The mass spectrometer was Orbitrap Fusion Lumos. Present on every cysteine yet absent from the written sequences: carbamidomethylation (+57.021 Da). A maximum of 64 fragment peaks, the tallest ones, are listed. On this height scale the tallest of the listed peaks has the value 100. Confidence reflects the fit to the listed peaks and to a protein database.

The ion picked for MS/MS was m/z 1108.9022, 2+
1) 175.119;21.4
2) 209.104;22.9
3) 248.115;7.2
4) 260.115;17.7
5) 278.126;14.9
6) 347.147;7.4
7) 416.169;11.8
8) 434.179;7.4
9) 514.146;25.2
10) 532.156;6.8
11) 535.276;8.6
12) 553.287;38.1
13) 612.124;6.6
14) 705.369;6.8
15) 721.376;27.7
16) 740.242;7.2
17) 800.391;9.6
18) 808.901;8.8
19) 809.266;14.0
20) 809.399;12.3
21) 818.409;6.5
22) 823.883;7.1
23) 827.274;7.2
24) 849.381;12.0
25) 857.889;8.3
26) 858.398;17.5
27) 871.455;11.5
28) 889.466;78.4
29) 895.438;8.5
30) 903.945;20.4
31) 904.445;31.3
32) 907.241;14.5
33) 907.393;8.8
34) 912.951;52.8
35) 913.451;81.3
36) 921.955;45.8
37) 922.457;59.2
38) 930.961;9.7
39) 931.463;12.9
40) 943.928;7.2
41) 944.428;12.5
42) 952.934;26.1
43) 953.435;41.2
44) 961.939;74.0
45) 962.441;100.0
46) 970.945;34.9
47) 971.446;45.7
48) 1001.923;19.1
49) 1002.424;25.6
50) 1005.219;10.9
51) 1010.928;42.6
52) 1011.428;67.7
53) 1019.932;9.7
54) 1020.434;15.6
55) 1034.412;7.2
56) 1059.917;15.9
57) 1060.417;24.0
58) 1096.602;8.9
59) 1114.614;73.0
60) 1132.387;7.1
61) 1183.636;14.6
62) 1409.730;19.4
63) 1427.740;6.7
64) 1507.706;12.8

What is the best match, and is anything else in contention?
1) HAS(+79.97)S(+79.97)S(+79.97)PES(+79.97)PKPAPAPGSHR | 99%

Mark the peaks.
y9 at 889.47, y11 at 1114.61, y5 at 553.29, y7 at 721.38, precursor-H3PO4(2+)+i at 1060.42, b2 at 209.10, y1 at 175.12, y14-H3PO4 at 1409.73, precursor-H3PO4(2+) at 1059.92, b3-H3PO4 at 278.13, y12-H3PO4 at 1183.64, y14 at 1507.71, y9-H2O at 871.46, b8-H3PO4 at 1005.22, y11-H2O at 1096.60, y5-H2O at 535.28, y14-H3PO4(2+) at 705.37, b5-H3PO4 at 612.12

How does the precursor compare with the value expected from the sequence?
The computed m/z is 1108.9018; the error is therefore +0.3 ppm.

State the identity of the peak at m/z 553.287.
The peak at m/z 553.287 is y5: the last 5 residues (PGSHR), charge 1+.

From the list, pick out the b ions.
b2.